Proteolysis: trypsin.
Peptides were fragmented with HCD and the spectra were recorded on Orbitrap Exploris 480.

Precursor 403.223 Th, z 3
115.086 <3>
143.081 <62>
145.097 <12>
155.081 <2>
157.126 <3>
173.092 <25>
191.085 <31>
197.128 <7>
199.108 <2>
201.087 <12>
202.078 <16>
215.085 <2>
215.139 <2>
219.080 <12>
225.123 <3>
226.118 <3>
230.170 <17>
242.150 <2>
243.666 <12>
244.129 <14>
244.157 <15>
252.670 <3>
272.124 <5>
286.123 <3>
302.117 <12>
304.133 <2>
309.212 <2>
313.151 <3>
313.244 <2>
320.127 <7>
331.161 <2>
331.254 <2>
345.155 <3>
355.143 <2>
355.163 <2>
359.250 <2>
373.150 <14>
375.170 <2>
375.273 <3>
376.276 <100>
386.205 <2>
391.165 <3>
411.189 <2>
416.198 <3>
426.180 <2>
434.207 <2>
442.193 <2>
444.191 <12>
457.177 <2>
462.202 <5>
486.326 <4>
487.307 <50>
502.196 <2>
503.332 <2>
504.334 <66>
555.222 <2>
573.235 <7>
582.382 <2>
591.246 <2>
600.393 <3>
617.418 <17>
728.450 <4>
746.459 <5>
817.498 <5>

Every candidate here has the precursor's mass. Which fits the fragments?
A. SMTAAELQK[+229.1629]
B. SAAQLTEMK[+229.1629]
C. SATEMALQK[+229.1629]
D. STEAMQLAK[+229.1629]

A, namely SMTAAELQK[+229.1629]. Number of matched b and y ions: 12 for A, 1 for B, 6 for C and 1 for D.

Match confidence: 99%
Fragment annotation: 376.276 [y1] | 504.334 [y2] | 252.670 [y2++] | 617.418 [y3] | 309.212 [y3++] | 746.459 [y4] | 817.498 [y5] | 219.080 [b2] | 320.127 [b3] | 391.165 [b4] | 462.202 [b5] | 591.246 [b6] | 359.250 [y1-NH3] | 486.326 [y2-H2O] | 487.307 [y2-NH3] | 244.157 [y2-NH3++] | 600.393 [y3-NH3] | 728.450 [y4-H2O] | 302.117 [b3-H2O] | 373.150 [b4-H2O] | 444.191 [b5-H2O] | 573.235 [b6-H2O] | 191.085 [a2] | 434.207 [a5] | 115.086 [AA-CO internal] | 143.081 [AA internal] | 145.097 [TA-CO internal] | 155.081 [TA-H2O internal] | 173.092 [TA internal] | 201.087 [AE internal] | 226.118 [TAA-H2O internal] | 242.150 [LQ internal] | 244.129 [TAA internal] | 272.124 [AAE internal] | 286.123 [MTA-H2O internal] | 304.133 [MTA internal] | 375.170 [MTAA internal] | 230.170 [whole tag]